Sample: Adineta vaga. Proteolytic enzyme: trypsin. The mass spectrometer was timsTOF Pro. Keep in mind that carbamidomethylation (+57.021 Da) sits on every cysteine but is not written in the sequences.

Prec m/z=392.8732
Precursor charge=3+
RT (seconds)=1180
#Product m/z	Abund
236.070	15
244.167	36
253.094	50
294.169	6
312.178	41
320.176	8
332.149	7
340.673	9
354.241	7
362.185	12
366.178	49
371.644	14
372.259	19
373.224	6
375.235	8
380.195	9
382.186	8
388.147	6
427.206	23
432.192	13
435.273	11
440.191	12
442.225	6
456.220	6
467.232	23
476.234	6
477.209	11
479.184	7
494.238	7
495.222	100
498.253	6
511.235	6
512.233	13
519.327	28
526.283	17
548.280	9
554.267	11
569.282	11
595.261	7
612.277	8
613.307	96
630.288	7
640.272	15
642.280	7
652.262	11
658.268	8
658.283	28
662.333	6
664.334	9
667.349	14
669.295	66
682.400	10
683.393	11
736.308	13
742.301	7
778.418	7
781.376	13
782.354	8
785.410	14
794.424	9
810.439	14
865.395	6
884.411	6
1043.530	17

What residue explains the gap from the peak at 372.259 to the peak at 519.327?
The two peaks differ by 147.068; this matches phenylalanine (F), residue mass 147.068.

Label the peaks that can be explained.
244.167 y2+; 372.259 y3+; 519.327 y4+; 682.400 y5+; 253.094 b2+; 366.178 b3+; 495.222 b4+; 658.283 b5+; 467.232 b7++; 794.424 y6-NH3+; 477.209 b4-H2O+; 640.272 b5-H2O+; 630.288 a5+; 362.185 HLE-H2O internal; 373.224 FKP internal; 380.195 HLE internal

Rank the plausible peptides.
DHLEYFKPK (99%)

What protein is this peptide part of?
Leucine rich repeat protein (OKA104_LOCUS29829, A0A819NQY3, Adineta steineri), residues 126 to 134; the same sequence is also encoded elsewhere (other genes: 7).

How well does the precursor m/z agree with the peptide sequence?
m/z (calc) = 392.8731; error = +0.2 ppm.

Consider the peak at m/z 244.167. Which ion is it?
Assignment for m/z 244.167: y2+, i.e. the last 2 residues (PK), charge 1+.

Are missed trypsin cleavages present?
Zero.